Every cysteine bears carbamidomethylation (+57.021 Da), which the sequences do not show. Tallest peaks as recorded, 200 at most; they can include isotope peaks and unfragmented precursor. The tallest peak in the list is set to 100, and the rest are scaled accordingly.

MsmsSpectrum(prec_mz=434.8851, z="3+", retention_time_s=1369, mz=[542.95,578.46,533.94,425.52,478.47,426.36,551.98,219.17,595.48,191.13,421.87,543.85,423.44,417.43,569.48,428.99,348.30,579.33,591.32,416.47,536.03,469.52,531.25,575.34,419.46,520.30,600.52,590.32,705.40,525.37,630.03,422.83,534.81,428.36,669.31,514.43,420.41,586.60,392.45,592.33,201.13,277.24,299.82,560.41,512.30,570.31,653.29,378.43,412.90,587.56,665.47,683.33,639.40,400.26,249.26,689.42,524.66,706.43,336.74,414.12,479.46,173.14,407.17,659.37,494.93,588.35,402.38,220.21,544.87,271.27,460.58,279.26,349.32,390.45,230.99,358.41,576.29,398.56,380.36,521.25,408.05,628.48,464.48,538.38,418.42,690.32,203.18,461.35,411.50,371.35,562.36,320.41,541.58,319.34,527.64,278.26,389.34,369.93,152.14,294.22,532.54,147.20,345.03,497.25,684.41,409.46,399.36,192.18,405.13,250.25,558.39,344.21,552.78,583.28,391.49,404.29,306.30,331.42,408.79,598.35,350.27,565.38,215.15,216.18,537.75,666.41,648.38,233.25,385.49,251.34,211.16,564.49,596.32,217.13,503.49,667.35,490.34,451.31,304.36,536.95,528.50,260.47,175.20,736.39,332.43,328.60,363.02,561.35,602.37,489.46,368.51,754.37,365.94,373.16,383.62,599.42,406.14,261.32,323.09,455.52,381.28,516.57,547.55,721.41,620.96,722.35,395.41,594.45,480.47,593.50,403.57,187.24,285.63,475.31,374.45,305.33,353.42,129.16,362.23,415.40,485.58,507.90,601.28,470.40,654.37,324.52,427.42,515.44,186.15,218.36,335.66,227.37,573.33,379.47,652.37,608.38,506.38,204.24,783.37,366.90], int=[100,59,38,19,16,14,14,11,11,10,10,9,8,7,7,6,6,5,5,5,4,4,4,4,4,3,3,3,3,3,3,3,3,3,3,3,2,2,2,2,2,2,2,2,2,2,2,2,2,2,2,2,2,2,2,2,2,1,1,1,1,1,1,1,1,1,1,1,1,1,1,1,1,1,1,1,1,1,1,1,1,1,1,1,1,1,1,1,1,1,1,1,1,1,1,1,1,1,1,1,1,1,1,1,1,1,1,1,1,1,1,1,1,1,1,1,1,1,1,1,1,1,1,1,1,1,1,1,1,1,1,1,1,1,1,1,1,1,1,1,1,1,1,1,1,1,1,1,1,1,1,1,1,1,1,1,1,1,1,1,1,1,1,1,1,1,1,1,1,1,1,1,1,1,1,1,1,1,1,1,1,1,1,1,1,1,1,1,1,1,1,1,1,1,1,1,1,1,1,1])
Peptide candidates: {"FAELHGQTAGSGK": "99%"}
Modified residues: none
Formula: C56H87N17O19
Monoisotopic mass: 1301.6364 Da
Mass error: -2.3 ppm
Bonds covered: 6 of 12
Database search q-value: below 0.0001
Observed mass: 1301.633 Da
Order not shown by the fragments: E3-L4, G6-Q7, A9-K13
Peak annotations: y5 419.46 | y6 520.30 | y8 705.40 | y9++ 421.87 | y11++ 542.95 | y12++ 578.46 | b2 219.17 | b7++ 392.45 | y11-H2O++ 533.94 | a2 191.13 | y10++ or b9++ 478.47 | y6 13C 521.25 | y8 13C 706.43

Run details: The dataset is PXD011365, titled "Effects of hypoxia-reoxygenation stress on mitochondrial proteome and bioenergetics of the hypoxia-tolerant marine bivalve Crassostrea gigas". Origin (species): Magallana gigas. Conditions of this sample: material: gill mitochondria; extract: phosphoprotein-enriched mitochondrial proteins. Digestion enzyme: trypsin. Fragmentation was done with CID. Fragment masses are of low resolution, good to about 0.5 m/z.